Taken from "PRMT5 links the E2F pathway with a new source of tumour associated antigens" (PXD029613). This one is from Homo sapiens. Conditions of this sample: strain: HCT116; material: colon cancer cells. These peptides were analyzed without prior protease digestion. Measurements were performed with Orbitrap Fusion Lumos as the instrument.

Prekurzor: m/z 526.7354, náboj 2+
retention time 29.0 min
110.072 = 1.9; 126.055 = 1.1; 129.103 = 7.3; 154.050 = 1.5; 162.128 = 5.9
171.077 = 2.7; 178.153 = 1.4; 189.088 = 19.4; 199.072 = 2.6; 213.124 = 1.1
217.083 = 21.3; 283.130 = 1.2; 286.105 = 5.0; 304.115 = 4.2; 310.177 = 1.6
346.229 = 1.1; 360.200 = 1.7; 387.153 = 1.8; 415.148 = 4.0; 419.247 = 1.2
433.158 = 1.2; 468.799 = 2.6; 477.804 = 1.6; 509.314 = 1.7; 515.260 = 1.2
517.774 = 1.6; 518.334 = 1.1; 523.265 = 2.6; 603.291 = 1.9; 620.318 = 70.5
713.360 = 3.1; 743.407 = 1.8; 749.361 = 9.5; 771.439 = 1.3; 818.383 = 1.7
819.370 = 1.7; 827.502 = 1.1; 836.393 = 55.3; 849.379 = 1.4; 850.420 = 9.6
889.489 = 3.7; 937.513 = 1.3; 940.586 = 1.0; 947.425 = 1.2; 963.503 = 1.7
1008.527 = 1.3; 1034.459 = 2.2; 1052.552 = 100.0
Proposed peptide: SESEPYRNA [almost certain]
Error: -0.8 ppm
Backbone bonds with an ion: 6 of 8
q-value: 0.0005
Species: Homo sapiens
Order not shown by the fragments: S1-E2, N8-A9
Fragment matches:
620.32	y5+
836.39	y7+
217.08	b2+
189.09	a2+
749.36	y6+
286.11	b3-H2O+
304.12	b3+
415.15	b4-H2O+
199.07	b2-H2O+
523.27	y4+
603.29	y5-NH3+
818.38	y7-H2O+
360.20	y3+
819.37	y7-NH3+
849.38	b7+
433.16	b4+
947.43	y8-H2O+